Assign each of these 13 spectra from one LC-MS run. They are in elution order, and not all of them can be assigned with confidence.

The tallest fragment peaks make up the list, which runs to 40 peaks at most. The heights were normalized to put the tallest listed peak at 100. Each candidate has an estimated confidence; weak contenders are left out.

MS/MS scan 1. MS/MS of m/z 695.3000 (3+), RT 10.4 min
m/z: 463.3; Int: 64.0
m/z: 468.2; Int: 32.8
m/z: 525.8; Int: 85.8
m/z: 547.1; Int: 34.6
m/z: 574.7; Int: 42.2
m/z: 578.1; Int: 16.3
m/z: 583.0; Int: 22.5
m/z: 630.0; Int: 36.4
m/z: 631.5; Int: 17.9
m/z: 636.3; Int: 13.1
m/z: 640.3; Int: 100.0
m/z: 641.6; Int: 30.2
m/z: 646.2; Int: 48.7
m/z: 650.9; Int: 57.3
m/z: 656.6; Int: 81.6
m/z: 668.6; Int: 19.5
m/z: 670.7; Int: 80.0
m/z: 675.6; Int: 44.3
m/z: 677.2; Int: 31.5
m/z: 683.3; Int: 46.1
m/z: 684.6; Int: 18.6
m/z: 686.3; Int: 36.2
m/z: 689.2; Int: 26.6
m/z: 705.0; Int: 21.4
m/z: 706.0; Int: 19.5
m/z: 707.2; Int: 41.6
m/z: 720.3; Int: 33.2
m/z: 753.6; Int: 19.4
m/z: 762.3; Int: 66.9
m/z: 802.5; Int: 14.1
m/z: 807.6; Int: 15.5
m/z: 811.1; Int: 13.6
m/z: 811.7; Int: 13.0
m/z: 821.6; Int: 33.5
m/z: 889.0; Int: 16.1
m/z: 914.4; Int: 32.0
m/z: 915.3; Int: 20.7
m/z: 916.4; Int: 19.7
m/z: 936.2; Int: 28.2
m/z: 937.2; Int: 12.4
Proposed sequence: (+229.16)-DSDRYS(+79.97)DNDEDSK(+229.16)
How sure: 0.90
Other possibilities: (+229.16)-DS(+79.97)DRYSDNDEDSK(+229.16), 0.05
These differ only in where the modification sits.
Bonds covered: 5 of 12
Protein: Lamina-associated polypeptide 2, isoforms beta/delta/epsilon/gamma (Tmpo, Q61029)
Protein positions: 178-190
Peptide ends: one end was not made by the enzyme
Fragment matches (top candidate): {"b9-H3PO4(2+)": 640.3, "b11-H3PO4(2+)": 762.3, "y2": 463.3, "b7(2+)": 574.7, "y4": 707.2, "b3": 547.1, "y6": 936.2, "b8-H3PO4(2+)": 583.0, "b10-H3PO4(2+)": 705.0, "b10(2+)": 753.6, "y3": 578.1, "b11(2+)": 811.1, "y6 M+1": 937.2}

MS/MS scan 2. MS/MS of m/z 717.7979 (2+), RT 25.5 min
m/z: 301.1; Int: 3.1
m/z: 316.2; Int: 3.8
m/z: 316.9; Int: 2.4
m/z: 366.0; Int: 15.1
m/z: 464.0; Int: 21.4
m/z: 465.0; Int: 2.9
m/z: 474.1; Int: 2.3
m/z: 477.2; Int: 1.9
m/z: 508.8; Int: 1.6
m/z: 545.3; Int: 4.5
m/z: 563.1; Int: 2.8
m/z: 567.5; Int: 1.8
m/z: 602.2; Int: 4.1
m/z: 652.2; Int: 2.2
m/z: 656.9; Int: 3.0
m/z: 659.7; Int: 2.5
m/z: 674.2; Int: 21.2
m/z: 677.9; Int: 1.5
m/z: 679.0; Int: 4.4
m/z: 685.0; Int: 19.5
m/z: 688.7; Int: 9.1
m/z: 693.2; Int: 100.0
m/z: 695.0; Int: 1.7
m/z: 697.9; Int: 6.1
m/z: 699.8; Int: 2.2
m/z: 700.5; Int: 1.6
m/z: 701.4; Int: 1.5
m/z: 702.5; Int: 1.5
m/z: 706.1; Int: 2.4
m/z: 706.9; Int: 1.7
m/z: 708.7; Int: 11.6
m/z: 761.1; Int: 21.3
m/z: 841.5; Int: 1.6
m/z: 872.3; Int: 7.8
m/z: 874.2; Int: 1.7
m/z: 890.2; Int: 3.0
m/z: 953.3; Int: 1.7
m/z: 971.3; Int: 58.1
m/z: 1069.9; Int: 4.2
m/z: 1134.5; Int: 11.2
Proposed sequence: (+229.16)-EGEEPTVYS(+79.97)D
How sure: 0.99
Bonds covered: 5 of 9
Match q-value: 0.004
Protein: Membrane-associated progesterone receptor component 1 (Pgrmc1, O55022)
Protein positions: 173-182
Peptide ends: one end was not made by the enzyme
Fragment matches: {"b7": 971.3, "y3": 464.0, "y6": 761.1, "b4": 674.2, "y3-H3PO4": 366.0, "precursor-H2O(2+)": 708.7, "b8": 1134.5, "b3": 545.3, "y2": 301.1, "y7": 890.2, "y4": 563.1}

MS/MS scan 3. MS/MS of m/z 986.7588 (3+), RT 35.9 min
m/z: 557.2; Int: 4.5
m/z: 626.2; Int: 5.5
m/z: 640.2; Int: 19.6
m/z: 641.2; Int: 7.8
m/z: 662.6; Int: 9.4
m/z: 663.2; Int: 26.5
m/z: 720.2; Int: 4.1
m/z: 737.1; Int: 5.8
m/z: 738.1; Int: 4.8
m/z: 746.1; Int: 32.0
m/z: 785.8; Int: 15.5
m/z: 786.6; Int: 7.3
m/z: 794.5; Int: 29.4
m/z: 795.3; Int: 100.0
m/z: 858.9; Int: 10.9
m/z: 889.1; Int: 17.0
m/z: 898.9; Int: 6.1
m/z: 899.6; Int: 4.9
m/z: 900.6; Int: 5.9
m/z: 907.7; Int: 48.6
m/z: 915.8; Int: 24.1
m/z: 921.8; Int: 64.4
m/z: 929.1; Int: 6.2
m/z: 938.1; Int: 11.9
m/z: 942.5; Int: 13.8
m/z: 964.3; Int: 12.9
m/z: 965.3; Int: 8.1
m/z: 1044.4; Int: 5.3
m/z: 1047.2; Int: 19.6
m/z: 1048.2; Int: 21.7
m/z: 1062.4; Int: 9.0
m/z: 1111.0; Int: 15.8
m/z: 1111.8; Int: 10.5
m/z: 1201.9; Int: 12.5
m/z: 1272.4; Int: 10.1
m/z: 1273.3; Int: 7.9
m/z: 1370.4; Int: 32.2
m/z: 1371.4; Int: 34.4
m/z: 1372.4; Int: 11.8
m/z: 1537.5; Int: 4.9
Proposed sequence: (+229.16)-GQAAT(+79.97)PET(+79.97)PQPS(+79.97)PPSGSGSESYK(+229.16)
How sure: 0.40
Other possibilities: (+229.16)-GQAAT(+79.97)PETPQPS(+79.97)PPS(+79.97)GSGSESYK(+229.16), 0.10; (+229.16)-GQAAT(+79.97)PETPQPS(+79.97)PPSGS(+79.97)GSESYK(+229.16), 0.10; (+229.16)-GQAAT(+79.97)PET(+79.97)PQPSPPSGS(+79.97)GSESYK(+229.16), 0.10
These differ only in where the modification sits.
Fragment matches (top candidate): {"y13(2+)": 795.3, "y15(2+)": 907.7, "b10 M+1": 1371.4, "b10": 1370.4, "y12(2+) or y13-H3PO4(2+)": 746.1, "y11(2+)": 663.2, "b5-H3PO4": 640.2, "y18(2+)": 1111.0, "y13-H2O(2+)": 785.8, "b7": 964.3, "y19(2+) or b21-H2O(2+)": 1201.9, "b16-H3PO4(2+)": 938.1, "y14(2+)": 858.9, "y21(2+) or b10-H3PO4": 1272.4, "y17(2+) or y18-H3PO4(2+)": 1062.4, "b7 M+1": 965.3, "b5-H3PO4 M+1": 641.2, "y3": 626.2, "y6": 899.6, "b4": 557.2, "b5-H2O": 720.2}

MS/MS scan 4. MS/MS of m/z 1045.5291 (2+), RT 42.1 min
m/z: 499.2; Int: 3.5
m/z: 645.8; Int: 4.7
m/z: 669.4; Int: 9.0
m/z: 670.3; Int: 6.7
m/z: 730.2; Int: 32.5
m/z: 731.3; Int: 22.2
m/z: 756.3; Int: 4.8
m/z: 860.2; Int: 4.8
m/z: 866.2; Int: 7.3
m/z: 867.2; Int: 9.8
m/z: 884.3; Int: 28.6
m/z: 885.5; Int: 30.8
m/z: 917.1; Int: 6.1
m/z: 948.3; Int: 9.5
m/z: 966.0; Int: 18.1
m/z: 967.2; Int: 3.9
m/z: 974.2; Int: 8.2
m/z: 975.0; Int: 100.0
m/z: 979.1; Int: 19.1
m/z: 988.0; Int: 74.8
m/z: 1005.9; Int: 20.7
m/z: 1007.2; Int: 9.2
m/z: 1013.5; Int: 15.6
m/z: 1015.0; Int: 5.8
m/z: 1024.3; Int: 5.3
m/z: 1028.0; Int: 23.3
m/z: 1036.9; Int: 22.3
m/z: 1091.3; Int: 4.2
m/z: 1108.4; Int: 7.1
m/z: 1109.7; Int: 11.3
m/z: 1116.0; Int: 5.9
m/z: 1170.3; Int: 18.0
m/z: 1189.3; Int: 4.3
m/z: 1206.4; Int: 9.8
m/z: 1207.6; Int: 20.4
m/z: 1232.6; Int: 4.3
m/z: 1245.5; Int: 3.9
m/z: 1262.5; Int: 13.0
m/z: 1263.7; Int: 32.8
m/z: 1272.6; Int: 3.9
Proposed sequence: (+229.16)-PATGISQPPTT(+79.97)PTGQATR
How sure: 0.75
Other possibilities: (+229.16)-PATGISQPPT(+79.97)TPTGQATR, 0.10
These differ only in where the modification sits.
Fragment matches (top candidate): {"y7": 730.2, "b7": 884.3, "b11-H3PO4": 1262.5, "b7-NH3": 867.2, "y11": 1206.4, "b5": 669.4, "b7-H2O": 866.2, "y11-H3PO4": 1108.4, "b6": 756.3, "y11-NH3": 1189.3, "y10-H2O": 1091.3, "b3": 499.2}

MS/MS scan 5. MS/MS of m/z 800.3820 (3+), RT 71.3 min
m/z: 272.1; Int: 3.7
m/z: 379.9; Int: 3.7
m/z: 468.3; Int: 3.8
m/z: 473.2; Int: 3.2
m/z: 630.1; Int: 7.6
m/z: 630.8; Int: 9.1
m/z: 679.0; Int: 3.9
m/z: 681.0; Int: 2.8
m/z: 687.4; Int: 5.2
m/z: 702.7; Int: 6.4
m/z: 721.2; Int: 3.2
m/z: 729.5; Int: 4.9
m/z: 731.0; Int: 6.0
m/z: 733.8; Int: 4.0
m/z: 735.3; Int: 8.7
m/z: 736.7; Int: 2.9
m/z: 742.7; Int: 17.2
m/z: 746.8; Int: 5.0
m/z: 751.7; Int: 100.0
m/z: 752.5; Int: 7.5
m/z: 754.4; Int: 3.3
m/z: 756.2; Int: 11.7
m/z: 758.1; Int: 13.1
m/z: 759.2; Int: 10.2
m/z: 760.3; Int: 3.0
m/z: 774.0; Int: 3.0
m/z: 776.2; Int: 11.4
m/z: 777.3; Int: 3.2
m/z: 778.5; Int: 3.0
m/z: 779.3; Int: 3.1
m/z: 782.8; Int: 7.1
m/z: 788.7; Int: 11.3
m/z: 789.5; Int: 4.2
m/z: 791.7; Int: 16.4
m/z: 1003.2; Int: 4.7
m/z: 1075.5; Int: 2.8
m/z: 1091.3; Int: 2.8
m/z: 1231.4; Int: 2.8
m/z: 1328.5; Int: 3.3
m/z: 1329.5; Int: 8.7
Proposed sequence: (+229.16)-LSMSQGAVANANST(+79.97)PPPYER
How sure: 0.55
Other possibilities: (+229.16)-LSMSQGAVANANS(+79.97)TPPPYER, 0.05
These differ only in where the modification sits.
Fragment matches (top candidate): {"y6": 758.1, "b5": 776.2, "b11(2+)": 630.8, "y14-H3PO4(2+)": 735.3, "b12(2+)": 687.4, "b8": 1003.2, "b5 M+1": 777.3}

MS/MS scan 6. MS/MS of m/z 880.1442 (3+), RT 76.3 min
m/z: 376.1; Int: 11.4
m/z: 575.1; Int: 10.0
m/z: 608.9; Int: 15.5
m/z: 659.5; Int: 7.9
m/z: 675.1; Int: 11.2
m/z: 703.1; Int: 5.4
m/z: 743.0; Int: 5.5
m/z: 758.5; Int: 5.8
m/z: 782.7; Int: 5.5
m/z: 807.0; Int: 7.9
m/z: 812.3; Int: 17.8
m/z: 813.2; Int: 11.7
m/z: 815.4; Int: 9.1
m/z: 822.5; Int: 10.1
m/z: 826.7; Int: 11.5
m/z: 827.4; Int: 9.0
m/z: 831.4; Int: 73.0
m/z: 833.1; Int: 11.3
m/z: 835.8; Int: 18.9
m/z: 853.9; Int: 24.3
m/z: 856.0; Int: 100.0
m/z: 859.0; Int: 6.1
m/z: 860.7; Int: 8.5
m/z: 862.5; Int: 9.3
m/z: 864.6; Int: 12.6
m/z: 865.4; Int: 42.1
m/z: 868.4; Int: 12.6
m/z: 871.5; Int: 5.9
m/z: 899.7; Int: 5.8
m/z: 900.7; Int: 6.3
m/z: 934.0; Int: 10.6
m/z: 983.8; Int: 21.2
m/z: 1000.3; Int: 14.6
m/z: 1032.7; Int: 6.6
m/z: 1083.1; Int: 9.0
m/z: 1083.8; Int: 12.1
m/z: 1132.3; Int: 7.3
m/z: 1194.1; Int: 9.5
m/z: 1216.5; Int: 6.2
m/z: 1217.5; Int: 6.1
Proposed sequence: (+229.16)-PFTPAS(+79.97)PVQSTPSK(+229.16)PSDK(+229.16)
How sure: 0.90
Bonds covered: 6 of 17
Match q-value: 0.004
Protein: Calpastatin (Cast, P51125)
Protein positions: 214-231
Fragment matches: {"y12-H2O(2+)": 856.0, "y12(2+)": 865.4, "y14(2+)": 983.8, "b6-H3PO4": 812.3, "y7(2+) or b9-H2O(2+)": 608.9, "b6-H3PO4 M+1": 813.2, "y1": 376.1, "y4": 675.1, "b3": 575.1, "y16(2+) or b17-H3PO4(2+)": 1083.1, "y8(2+)": 659.5, "b17(2+)": 1132.3, "y13-H3PO4(2+)": 899.7}

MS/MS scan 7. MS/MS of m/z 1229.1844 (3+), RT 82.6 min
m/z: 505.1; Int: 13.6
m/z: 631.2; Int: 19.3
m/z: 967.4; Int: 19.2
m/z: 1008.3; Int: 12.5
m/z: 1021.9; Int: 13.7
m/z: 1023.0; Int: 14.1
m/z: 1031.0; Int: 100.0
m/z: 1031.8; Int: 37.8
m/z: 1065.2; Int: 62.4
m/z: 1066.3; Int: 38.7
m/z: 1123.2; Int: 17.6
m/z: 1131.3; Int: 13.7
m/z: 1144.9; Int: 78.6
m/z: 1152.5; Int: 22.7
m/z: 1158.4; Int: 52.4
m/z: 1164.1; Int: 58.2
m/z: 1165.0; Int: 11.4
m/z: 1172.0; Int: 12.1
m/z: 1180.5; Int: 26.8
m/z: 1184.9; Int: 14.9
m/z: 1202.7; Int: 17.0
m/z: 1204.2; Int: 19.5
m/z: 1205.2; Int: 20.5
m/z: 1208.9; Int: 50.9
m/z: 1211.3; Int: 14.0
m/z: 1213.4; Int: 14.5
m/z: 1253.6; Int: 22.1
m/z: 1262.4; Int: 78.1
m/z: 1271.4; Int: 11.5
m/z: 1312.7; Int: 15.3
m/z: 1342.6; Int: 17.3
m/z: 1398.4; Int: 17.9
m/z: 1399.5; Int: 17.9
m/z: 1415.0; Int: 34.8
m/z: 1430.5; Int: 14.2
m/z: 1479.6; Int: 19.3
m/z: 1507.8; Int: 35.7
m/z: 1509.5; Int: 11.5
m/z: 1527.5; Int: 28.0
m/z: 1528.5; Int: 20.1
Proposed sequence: (+229.16)-C(+57.02)DGS(+79.97)PRT(+79.97)PPST(+79.97)PPATANLSADDDFQNTDLR
How sure: 0.15
Other possibilities: (+229.16)-C(+57.02)DGS(+79.97)PRTPPS(+79.97)T(+79.97)PPATANLSADDDFQNTDLR, 0.10; (+229.16)-C(+57.02)DGS(+79.97)PRT(+79.97)PPS(+79.97)TPPATANLSADDDFQNTDLR, 0.05
These differ only in where the modification sits.
Fragment matches (top candidate): {"y19(2+)": 1031.0, "y23(2+)": 1262.4, "b11-H3PO4": 1527.5, "b11-H3PO4 M+1": 1528.5, "y26(2+)": 1479.6, "b4-H3PO4 or b8(2+)": 631.2, "y22(2+) or y23-H3PO4(2+)": 1213.4, "y25(2+) or y26-H3PO4(2+)": 1430.5, "y19-H2O(2+)": 1021.9, "b2": 505.1, "y8": 1008.3, "y13": 1509.5}

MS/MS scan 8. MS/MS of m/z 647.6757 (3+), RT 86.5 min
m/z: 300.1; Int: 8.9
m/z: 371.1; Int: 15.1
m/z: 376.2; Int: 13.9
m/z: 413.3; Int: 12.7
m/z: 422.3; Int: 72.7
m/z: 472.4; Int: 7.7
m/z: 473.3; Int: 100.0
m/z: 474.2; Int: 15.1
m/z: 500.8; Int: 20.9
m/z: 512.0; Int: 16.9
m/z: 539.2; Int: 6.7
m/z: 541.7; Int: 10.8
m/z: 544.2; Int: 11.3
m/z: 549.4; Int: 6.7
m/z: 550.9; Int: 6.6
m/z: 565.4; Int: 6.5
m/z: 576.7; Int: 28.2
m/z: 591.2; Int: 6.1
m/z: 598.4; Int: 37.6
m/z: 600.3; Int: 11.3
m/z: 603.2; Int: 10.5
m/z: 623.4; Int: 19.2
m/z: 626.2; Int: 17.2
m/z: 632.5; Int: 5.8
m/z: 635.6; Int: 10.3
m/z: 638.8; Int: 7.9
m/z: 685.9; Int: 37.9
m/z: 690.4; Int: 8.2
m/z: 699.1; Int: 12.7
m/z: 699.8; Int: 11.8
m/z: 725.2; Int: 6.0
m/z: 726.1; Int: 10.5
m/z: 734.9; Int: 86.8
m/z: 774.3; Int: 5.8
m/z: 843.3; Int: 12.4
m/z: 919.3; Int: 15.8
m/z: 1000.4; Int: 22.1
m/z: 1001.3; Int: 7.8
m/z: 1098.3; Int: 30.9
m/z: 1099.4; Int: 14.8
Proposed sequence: (+229.16)-PYISNT(+79.97)LPSDAPK(+229.16)
How sure: 0.80
Other possibilities: (+229.16)-PYIS(+79.97)NTLPSDAPK(+229.16), 0.15
These differ only in where the modification sits.
Protein: Cordon-bleu protein-like 1 (Cobll1, Q3UMF0)
Protein positions: 323-335
Fragment matches (top candidate): {"y2": 473.3, "b11(2+)": 734.9, "y6(2+)": 422.3, "b11-H3PO4(2+)": 685.9, "b8(2+)": 598.4, "b7": 1098.3, "b7-H3PO4": 1000.4, "b7-H3PO4(2+)": 500.8, "y9(2+)": 626.2, "y2 M+1": 474.2, "b7 M+1": 1099.4, "y1": 376.2, "y6-H2O(2+)": 413.3, "b10(2+)": 699.1, "y6": 843.3, "y3": 544.2, "b3": 603.2, "y11(2+) or b11-H2O(2+)": 726.1, "b4 or b10-H2O(2+)": 690.4, "b7-H3PO4 M+1": 1001.3, "b8-H3PO4(2+)": 549.4, "b12-H2O(2+)": 774.3}

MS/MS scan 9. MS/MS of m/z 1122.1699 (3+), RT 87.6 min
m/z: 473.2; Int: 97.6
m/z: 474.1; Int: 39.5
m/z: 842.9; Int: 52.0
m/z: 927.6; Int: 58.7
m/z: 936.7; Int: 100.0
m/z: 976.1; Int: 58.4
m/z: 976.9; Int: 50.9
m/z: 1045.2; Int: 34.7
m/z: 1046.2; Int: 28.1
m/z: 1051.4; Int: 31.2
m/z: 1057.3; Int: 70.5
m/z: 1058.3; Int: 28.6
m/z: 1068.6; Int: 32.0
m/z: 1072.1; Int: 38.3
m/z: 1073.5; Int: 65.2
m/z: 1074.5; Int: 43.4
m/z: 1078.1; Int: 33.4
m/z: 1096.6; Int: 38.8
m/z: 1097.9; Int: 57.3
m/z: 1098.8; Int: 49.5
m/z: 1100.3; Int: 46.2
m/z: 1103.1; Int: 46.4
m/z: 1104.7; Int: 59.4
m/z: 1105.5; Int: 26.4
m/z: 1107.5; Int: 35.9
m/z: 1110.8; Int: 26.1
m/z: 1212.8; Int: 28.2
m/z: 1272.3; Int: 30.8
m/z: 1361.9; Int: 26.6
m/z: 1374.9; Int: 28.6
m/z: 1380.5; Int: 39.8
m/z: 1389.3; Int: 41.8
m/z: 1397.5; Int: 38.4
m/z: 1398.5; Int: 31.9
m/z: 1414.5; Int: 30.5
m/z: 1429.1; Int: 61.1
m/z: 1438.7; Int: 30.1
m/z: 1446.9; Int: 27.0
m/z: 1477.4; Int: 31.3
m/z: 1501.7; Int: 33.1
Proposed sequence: (+229.16)-TASISS(+79.97)SPSEGTPAVGS(+79.97)YGC(+57.02)T(+79.97)PQSLPK(+229.16)
How sure: 0.25
Other possibilities: (+229.16)-TASISS(+79.97)SPSEGTPAVGS(+79.97)YGC(+57.02)TPQS(+79.97)LPK(+229.16), 0.10
These differ only in where the modification sits.
Fragment matches (top candidate): {"y2": 473.2, "y14(2+)": 927.6, "y15(2+)": 976.1, "y2 M+1": 474.1, "b12": 1414.5, "y24(2+)": 1438.7, "b25(2+)": 1446.9, "y10-H3PO4": 1361.9, "y18-H2O(2+) or y18-NH3(2+)": 1110.8}

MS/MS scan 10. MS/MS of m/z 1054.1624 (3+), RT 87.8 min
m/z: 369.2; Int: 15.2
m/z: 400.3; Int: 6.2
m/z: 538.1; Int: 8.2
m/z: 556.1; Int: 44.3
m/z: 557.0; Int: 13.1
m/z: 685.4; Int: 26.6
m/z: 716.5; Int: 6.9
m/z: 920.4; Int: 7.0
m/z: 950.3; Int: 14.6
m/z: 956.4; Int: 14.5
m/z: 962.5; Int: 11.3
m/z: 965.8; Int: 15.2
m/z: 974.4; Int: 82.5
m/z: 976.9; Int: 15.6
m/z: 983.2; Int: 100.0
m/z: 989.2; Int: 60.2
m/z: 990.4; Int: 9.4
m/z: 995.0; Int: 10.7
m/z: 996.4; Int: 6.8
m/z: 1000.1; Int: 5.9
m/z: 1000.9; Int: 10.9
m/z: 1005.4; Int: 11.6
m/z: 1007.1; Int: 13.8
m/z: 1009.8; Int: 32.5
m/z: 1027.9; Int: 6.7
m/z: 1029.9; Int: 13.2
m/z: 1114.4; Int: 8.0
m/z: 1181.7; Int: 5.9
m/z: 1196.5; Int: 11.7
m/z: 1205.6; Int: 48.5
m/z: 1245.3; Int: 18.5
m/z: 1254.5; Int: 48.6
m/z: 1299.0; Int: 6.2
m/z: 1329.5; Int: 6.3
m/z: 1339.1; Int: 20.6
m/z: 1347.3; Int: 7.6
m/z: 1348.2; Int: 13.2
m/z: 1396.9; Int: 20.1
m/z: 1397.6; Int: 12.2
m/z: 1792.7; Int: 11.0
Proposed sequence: no confident match

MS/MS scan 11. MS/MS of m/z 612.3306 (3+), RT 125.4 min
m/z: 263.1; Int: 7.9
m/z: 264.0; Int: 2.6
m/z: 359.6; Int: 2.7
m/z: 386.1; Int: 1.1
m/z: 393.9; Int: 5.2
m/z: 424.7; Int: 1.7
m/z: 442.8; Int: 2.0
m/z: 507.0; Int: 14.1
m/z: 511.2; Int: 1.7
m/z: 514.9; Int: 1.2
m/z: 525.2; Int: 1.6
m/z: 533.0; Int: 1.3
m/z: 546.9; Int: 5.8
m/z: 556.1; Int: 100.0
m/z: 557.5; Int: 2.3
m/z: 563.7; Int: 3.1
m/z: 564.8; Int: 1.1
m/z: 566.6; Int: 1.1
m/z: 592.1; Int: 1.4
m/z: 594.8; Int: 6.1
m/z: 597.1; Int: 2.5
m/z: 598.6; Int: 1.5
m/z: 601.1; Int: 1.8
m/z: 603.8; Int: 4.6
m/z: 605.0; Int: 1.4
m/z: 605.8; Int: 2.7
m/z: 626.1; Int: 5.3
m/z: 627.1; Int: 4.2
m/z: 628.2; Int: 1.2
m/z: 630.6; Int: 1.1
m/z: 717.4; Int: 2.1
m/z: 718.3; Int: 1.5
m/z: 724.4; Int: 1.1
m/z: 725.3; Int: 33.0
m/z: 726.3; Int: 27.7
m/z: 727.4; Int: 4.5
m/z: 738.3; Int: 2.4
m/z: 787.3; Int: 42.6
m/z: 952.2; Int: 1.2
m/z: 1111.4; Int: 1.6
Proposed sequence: (+229.16)-APLDVPES(+79.97)PK(+229.16)PF
How sure: 0.99
Bonds covered: 4 of 11
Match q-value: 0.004
Protein: Trafficking protein particle complex subunit 12 (Trappc12, Q8K2L8)
Protein positions: 331-342
Peptide ends: one end was not made by the enzyme
Fragment matches: {"y7(2+)": 556.1, "b10(2+)": 787.3, "b5": 725.3, "y6(2+) or y7-H3PO4(2+)": 507.0, "y2": 263.1, "b4": 626.1, "y5-H3PO4(2+)": 393.9, "b10-H3PO4(2+)": 738.3, "y4": 717.4}

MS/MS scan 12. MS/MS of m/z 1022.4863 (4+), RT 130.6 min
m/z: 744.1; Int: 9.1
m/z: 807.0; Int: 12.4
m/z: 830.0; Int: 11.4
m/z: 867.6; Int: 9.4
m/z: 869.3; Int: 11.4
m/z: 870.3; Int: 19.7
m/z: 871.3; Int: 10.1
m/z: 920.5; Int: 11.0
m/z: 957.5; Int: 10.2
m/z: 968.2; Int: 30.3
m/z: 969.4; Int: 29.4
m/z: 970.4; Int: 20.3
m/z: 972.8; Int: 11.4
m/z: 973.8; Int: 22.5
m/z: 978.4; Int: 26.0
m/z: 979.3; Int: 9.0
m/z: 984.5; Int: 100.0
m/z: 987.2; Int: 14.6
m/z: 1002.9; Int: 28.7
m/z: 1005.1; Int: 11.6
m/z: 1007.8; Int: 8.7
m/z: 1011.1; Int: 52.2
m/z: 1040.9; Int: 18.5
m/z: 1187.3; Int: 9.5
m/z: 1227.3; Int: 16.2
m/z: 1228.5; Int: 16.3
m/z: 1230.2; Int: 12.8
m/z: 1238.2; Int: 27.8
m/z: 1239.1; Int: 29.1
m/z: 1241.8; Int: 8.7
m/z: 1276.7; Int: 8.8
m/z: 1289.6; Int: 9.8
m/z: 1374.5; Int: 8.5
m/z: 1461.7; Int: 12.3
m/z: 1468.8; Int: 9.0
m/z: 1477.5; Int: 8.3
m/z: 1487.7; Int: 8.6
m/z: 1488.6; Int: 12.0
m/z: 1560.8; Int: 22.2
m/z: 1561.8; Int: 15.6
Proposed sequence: (+229.16)-SAAATS(+79.97)AVPAPNHQPEVFC(+57.02)NQIFINNEWHDAVSR
How sure: 0.40
Other possibilities: (+229.16)-SAAAT(+79.97)SAVPAPNHQPEVFC(+57.02)NQIFINNEWHDAVSR, 0.25; (+229.16)-S(+79.97)AAATSAVPAPNHQPEVFC(+57.02)NQIFINNEWHDAVSR, 0.25
These differ only in where the modification sits.
Protein: Aldehyde dehydrogenase, mitochondrial (Aldh2, P47738)
Protein positions: 20-53
Fragment matches (top candidate): {"y24(3+)": 984.5, "b8": 968.2, "y20(2+)": 1238.2, "y7": 870.3, "y10": 1227.3, "b7": 869.3, "b17-H3PO4(2+)": 920.5, "y7 M+1": 871.3, "b25(2+) or y12": 1487.7, "b23(2+)": 1374.5}

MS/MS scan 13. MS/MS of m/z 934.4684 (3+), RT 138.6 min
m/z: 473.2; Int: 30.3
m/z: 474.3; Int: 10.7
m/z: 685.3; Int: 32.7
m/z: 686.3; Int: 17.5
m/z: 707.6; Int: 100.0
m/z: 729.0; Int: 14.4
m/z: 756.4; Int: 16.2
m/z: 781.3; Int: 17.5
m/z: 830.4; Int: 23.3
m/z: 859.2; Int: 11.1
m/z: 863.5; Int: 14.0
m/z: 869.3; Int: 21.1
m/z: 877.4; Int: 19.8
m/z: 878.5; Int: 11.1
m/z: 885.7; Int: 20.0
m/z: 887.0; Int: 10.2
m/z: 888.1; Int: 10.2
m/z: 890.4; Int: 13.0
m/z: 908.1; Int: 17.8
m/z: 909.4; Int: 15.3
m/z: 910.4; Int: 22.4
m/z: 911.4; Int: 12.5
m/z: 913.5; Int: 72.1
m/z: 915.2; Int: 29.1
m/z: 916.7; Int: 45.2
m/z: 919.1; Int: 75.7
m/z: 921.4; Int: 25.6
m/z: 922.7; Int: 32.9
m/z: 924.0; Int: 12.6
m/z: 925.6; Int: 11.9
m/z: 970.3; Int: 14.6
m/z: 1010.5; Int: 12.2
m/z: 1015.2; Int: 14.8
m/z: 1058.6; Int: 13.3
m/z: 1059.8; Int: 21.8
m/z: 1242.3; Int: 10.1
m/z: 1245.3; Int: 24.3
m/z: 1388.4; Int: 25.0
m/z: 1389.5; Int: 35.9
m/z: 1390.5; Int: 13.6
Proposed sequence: (+229.16)-SLPS(+79.97)YLN(+0.98)GVM(+15.99)PPTQSFAPDPK(+229.16)
How sure: 0.50
Fragment matches: {"y11(2+)": 707.6, "y15(2+)": 916.7, "y4": 685.3, "y2": 473.2, "b10": 1388.4, "y13(2+)": 830.4, "y4 M+1": 686.3, "y12(2+)": 781.3, "y5": 756.4, "b6": 970.3, "b18-H3PO4(2+)": 1058.6, "y14(2+)": 859.2, "y2 M+1": 474.3}

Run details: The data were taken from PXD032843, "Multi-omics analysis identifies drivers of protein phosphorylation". The biological source of the sample is Mus musculus. Experimental condition: strain: Collaborative Cross strains (mixed in multiplex); material: liver; treatment: fasted 6 hours; extract: Fe-NTA phosphopeptide enrichment; multiplexed samples: male and female mice of 58 Collaborative Cross strains plus pooled reference. Proteins were subjected to digestion with trypsin. Precursors were fragmented using CID. Low-resolution MS/MS; allow 0.5 m/z on fragment masses.